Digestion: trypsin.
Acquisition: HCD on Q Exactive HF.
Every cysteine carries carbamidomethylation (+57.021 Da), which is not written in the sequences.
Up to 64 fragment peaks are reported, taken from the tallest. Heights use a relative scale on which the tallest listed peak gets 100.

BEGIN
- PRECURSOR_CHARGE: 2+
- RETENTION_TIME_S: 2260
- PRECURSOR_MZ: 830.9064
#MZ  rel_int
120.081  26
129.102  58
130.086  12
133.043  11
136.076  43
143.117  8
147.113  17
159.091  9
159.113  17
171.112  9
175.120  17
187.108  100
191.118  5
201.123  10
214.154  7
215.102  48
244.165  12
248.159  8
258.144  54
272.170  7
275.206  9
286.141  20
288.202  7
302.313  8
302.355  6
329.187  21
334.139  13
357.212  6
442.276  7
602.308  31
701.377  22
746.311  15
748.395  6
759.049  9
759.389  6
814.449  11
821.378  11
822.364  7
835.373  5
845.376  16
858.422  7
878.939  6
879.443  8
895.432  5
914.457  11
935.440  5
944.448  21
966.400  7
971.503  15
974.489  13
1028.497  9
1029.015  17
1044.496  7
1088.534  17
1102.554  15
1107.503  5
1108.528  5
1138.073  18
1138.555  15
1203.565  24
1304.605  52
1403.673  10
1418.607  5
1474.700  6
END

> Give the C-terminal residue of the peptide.
R (arginine).

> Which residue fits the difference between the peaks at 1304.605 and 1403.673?
The spacing comes out at 99.068. That corresponds to valine (V), residue mass 99.068.

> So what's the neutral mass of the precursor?
It is 1659.798 Da, since (m/z − 1.00728) × 2 gives that value.

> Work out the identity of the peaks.
175.120,y1
272.170,y2
442.276,y4
602.308,y5
701.377,y6
814.449,y7
974.489,y8
1088.534,y9
1203.565,y10
1304.605,y11
1403.673,y12
1474.700,y13
187.108,b2
258.144,b3
357.212,b4
159.113,a2
143.117,int. VA-CO
171.112,int. VA
201.123,int. VT
133.043,imm(C(cam))

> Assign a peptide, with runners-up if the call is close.
SVAVTDNCLVCIGPR
Probability correct: 0.90